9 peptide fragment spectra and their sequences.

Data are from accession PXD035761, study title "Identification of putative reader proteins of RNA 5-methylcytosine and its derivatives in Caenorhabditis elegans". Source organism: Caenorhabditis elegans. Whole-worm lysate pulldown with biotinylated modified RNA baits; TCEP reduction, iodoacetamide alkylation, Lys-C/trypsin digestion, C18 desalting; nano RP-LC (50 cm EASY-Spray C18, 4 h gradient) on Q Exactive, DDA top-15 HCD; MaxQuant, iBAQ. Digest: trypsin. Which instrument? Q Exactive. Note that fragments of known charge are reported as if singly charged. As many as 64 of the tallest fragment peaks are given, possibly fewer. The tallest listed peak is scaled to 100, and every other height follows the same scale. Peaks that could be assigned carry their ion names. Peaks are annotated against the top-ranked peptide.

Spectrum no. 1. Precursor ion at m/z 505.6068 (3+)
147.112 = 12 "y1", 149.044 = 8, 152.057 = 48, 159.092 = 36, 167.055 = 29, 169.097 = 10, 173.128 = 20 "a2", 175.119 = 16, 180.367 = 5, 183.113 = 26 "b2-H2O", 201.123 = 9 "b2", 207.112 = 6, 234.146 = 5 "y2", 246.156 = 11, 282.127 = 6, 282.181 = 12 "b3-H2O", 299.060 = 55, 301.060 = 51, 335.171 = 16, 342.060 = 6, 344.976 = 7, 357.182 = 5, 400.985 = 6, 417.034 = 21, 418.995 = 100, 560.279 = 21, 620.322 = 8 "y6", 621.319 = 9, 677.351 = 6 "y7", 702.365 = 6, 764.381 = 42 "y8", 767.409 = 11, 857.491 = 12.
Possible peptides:
1) VTVPAPSVSGGDTLSK | fairly confident

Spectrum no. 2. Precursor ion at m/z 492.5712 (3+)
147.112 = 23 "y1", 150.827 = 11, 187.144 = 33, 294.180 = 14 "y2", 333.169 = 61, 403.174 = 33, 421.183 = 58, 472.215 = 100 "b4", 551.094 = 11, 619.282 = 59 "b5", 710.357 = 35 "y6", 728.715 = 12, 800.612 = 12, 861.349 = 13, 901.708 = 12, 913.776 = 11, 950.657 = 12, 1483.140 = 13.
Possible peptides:
1) READFFGMEVFK | fairly confident

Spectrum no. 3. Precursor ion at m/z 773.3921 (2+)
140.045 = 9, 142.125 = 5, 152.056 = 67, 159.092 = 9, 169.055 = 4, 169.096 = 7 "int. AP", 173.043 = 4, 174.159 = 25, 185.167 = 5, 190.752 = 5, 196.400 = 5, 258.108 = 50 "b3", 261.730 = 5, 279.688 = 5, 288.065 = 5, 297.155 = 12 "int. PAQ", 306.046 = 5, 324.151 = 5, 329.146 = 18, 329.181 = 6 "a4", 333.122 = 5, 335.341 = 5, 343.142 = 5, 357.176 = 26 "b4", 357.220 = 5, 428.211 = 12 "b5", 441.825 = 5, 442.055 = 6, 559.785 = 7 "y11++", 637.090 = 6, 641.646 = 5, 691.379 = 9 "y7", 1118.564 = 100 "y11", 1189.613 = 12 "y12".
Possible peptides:
1) GAEVAPAQMSAAMLAK | fairly confident

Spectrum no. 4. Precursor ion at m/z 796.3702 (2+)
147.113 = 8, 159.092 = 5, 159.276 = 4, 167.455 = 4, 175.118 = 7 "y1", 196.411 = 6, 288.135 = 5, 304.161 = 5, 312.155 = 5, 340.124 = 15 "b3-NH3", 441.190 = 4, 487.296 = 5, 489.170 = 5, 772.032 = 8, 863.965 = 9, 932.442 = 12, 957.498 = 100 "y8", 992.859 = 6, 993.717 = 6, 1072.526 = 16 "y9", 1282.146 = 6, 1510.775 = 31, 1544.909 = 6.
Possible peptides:
1) QNNYDPSEQDILR | fairly confident

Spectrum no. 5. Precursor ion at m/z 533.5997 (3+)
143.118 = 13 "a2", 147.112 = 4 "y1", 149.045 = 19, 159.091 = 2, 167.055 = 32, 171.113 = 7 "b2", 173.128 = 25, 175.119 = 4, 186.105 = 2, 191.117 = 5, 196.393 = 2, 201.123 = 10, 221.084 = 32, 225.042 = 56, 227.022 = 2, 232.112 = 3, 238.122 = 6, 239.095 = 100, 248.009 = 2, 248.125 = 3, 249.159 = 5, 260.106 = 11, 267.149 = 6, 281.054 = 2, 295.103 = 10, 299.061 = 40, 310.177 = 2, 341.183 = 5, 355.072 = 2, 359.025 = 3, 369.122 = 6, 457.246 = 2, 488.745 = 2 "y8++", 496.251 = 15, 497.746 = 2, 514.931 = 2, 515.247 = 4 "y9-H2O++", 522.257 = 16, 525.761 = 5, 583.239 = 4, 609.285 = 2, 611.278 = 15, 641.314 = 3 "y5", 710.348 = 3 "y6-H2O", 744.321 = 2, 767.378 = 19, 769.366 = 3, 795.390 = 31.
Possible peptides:
1) VAFFSATFSHEVEK | fairly confident

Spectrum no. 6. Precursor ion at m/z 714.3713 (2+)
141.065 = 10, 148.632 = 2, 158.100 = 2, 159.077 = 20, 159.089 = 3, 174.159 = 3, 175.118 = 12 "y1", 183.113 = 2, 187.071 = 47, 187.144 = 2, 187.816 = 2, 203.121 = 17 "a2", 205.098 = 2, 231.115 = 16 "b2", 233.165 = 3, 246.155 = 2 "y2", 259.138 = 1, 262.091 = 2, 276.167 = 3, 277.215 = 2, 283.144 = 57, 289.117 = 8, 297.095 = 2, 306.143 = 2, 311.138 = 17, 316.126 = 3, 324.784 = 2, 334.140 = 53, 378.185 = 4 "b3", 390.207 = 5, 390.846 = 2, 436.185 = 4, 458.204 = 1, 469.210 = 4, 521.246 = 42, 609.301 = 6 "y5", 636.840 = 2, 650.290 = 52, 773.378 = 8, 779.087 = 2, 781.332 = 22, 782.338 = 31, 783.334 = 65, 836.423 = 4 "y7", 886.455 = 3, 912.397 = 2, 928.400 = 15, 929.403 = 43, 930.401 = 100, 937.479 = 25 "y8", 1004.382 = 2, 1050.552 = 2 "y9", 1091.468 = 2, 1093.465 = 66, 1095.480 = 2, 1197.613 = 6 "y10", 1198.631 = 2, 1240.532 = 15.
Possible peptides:
1) MVFITNIAYEAR | fairly confident

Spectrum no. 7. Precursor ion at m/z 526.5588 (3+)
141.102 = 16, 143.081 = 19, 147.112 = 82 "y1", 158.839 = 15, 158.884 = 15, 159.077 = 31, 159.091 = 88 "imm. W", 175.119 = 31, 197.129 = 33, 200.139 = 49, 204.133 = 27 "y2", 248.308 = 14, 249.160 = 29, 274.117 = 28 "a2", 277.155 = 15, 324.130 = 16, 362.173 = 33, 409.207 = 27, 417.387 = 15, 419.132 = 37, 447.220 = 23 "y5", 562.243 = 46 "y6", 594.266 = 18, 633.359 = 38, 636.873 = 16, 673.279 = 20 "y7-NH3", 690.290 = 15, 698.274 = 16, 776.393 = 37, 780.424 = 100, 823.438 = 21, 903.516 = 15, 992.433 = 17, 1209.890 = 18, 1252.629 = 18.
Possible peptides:
1) DWRWEDQDGGEGK | fairly confident

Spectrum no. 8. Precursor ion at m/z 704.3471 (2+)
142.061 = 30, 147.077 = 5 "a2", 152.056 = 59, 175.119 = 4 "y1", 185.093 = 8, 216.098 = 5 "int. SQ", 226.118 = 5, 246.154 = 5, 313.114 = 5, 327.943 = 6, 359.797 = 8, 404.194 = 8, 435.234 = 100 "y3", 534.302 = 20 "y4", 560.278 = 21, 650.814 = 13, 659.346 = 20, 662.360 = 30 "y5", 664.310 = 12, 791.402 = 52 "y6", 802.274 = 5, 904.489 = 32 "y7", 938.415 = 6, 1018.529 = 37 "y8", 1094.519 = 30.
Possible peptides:
1) SSSQNLEQVPYR | confident

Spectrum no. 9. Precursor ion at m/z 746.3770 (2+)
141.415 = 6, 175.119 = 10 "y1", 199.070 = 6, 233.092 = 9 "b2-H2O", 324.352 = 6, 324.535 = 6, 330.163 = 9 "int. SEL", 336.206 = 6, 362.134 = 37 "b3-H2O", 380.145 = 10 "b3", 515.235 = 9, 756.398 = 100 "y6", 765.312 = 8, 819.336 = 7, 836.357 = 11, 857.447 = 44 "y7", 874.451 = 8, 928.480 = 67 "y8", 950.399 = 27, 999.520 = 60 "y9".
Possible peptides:
1) YSELAATPLQNER | confident